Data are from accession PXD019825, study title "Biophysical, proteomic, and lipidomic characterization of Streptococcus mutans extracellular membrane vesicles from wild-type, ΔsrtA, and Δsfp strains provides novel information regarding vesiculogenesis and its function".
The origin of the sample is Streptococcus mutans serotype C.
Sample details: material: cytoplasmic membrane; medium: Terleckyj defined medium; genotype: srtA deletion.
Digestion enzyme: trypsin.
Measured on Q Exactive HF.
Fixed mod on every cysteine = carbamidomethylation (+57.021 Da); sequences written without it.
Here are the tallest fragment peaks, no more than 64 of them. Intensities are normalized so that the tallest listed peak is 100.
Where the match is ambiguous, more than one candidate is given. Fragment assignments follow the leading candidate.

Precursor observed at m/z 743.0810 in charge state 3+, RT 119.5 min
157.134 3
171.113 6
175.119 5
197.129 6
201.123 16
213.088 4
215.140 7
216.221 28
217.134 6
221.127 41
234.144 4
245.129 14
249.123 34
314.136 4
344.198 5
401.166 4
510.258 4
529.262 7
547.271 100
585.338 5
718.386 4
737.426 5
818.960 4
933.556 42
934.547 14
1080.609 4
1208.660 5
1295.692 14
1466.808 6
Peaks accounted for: 175.119 is y1, 737.426 is y6, 933.556 is y8, 1080.609 is y9, 1208.660 is y10, 1295.692 is y11, 249.123 is b2, 221.127 is a2, 585.338 is PFVAGL internal
Best match: TFVPFVAGLSQFPVSSFIKR, 90%
Mods: none
Intensity explained: 39%
Bond coverage: 7 of 19
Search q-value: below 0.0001
Source protein: VTT domain-containing protein (IGS65_009030, A0AAX1K229)
Protein's organism: Streptococcus mutans
Precursor neutral mass: 2226.221 Da
Order not shown by the fragments: T1-F2, V3-L9, P13-V14, S15-K19